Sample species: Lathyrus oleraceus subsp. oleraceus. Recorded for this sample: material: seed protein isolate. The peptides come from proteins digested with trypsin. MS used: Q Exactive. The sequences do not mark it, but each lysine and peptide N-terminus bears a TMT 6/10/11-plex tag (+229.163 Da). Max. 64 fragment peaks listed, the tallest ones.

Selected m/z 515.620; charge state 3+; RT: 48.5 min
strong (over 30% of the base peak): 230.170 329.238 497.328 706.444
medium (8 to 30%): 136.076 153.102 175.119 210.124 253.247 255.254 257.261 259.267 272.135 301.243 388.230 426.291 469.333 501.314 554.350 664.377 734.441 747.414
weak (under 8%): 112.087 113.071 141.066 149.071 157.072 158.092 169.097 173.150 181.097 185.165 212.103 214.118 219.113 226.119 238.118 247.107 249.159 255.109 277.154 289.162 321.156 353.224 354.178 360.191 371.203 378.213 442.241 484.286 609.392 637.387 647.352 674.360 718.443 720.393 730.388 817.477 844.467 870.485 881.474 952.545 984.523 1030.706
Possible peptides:
1. VPAGT[Dehydrated]PM[Oxidation]YLVNR	fairly high
2. VPAGT[Dehydrated]P[Oxidation]MYLVNR	very low
Positional isomers that this scan does not fully resolve.
Matched intensity: 80%
Protein's organism: Pisum sativum
Precursor neutral mass: 1543.838 Da
Residues whose order the peaks leave open: none
Peaks accounted for, assuming the first:
y1 175.119
y2 289.162
y3 388.230
y4 501.314
y5 664.377
b1 329.238
b2 426.291
b3 497.328
b4 554.350
b5 637.387
b6 734.441
b7 881.474
y1-NH3 158.092
y2-NH3 272.135
y3-NH3 371.203
y4-NH3 484.286
y5-NH3 647.352
y6-CH4SO 747.414
y7-CH4SO 844.467
y9-CH4SO 984.523
b7-CH4SO 817.477
a1 301.243
a3 469.333
a5 609.392
a6 706.444
GT[Dehydrated]-CO internal 113.071
GT[Dehydrated] internal 141.066
T[Dehydrated]P-CO internal 153.102
PA internal 169.097
T[Dehydrated]P internal 181.097
AGT[Dehydrated] internal 212.103
VN internal 214.118
PAG internal 226.119
GT[Dehydrated]P internal 238.118
YL-CO internal 249.159
YL internal 277.154
imm R-NH3 112.087
imm Y 136.076
whole tag 230.170